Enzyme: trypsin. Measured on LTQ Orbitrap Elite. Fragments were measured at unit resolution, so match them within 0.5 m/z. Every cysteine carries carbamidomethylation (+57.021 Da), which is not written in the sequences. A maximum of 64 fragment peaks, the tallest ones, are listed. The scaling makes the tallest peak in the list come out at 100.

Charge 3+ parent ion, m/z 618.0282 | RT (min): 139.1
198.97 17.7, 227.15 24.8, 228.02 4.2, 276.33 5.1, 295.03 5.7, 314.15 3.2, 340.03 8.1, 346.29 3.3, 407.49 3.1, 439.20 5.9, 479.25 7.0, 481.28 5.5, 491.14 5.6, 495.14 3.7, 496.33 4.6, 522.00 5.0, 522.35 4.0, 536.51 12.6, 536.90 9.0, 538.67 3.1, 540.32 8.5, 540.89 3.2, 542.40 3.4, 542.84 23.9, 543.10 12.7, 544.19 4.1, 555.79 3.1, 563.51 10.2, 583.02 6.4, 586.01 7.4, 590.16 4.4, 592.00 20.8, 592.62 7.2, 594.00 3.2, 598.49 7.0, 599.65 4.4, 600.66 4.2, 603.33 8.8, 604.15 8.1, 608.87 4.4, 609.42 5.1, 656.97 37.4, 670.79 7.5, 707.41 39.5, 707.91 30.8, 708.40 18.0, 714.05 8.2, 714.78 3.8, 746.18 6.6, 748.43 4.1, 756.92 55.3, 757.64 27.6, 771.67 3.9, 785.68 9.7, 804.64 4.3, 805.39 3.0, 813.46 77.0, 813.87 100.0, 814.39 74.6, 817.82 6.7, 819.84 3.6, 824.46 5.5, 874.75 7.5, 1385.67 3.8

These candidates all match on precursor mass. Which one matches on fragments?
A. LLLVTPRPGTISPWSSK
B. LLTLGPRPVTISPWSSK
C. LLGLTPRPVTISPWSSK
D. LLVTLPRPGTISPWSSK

The answer is A, LLLVTPRPGTISPWSSK.

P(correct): 99%
Explained peaks:
- y6(2+), 346.29
- y12(2+), 656.97
- y13(2+), 707.41
- y14(2+), 756.92
- y15(2+), 813.87
- y15(3+), 542.84
- b2, 227.15
- b3, 340.03
- b4, 439.20
- b5, 540.32
- b5-18, 522.35
- b14-18(2+), 757.64
- a2, 198.97
- y15-18(3+) or y15-17(3+), 536.90